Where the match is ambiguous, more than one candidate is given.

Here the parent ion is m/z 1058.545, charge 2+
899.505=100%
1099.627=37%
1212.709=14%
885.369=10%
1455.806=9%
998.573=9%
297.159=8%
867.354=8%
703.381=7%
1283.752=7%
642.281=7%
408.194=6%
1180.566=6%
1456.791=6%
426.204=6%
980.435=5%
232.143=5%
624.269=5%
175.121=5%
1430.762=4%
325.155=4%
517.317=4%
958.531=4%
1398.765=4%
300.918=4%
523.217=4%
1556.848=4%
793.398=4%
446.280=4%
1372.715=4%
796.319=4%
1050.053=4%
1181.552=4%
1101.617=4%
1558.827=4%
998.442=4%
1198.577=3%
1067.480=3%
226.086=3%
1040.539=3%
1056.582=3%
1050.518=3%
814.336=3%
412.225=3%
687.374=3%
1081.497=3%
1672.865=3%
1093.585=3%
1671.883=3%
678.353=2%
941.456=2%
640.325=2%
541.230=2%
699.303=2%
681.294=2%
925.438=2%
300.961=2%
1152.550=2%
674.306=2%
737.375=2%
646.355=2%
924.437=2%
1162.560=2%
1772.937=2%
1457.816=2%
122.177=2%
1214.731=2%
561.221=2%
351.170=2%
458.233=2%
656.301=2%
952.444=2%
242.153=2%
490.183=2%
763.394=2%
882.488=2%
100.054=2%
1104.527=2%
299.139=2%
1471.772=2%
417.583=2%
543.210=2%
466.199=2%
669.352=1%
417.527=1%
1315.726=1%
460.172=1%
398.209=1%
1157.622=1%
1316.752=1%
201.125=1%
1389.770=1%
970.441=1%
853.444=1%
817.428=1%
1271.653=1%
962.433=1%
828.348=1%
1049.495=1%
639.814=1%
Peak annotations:
mz,ion
175.121,y1 +R
232.143,y2 +G
446.280,y4 +TL
517.317,y5 +A
646.355,y6 +E
703.381,y7 +G
899.505,y9 +PV
998.573,y10 +V
1099.627,y11 +T
1212.709,y12 +I
1283.752,y13 +A
1398.765,y14 +D
1455.806,y15 +G
1556.848,y16 +T
1671.883,y17 +D
1772.937,y18 +T
882.488,y9-17
201.125,int. VT
Peptide: M(+15.99)PVTDTGDAITVPVGEATLGR, probability 98%
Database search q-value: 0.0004
Protein's organism: Leuconostoc gelidum
Neutral mass: 2115.075 Da
Termini: one end was not made by the enzyme
Residues whose order the peaks leave open: M1-V3, P13-V14, T18-L19

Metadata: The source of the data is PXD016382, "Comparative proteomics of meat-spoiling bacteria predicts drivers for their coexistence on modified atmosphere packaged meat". The proteins underwent trypsin digestion. Fragment spectra were generated by HCD and measured on Q Exactive HF-X.